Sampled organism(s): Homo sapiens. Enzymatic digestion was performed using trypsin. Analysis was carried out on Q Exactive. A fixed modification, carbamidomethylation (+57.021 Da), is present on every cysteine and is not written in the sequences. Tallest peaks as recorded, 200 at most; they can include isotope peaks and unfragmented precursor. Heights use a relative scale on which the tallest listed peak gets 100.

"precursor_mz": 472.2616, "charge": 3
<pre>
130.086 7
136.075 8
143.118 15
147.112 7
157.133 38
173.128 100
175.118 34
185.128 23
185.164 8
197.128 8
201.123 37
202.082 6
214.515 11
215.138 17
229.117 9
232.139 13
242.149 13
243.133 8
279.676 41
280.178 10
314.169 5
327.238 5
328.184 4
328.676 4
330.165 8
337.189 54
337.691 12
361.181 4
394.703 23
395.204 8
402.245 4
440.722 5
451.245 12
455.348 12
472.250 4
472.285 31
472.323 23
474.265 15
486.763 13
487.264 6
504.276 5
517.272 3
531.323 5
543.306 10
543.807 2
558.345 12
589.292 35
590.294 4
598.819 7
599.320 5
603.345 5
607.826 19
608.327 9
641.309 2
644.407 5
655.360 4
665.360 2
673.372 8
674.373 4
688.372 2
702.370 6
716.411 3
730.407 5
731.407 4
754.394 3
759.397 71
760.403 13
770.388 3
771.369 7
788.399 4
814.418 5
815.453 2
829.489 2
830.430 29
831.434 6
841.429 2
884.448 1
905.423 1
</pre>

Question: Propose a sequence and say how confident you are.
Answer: VTILEADN(+0.98)RIGGR
Confidence in the match: probable

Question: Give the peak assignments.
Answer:
173.128,a2
175.118,y1
197.128,internal-TI-18
201.123,b2
215.138,internal-TI
232.139,y2
243.133,internal-LE
279.676,y5^2+
280.178,y5^2+ 13C
314.169,internal-LEA
328.676,y6-17^2+
337.189,y6^2+
337.691,y6^2+ 13C
394.703,y7^2+
395.204,y7^2+ 13C
402.245,y4
558.345,y5
598.819,y11-18^2+
599.320,y11-18^2+ 13C
607.826,y11^2+
608.327,y11^2+ 13C
673.372,y6
674.373,y6 13C
770.388,y7-18
771.369,y7-17
788.399,y7
841.429,y8-18

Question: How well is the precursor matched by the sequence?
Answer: By calculation the m/z is 472.2598, which means an error of +3.8 ppm.

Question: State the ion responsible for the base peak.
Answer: Ion: a2. m/z: 173.128. Corresponds to the first 2 residues (VT), charge 1+, minus CO.

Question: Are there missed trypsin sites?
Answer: Cleavage did not occur after R9; the total is 1.

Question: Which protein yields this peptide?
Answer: L-amino-acid oxidase (IL4I1, Q96RQ9), residues 85 to 97.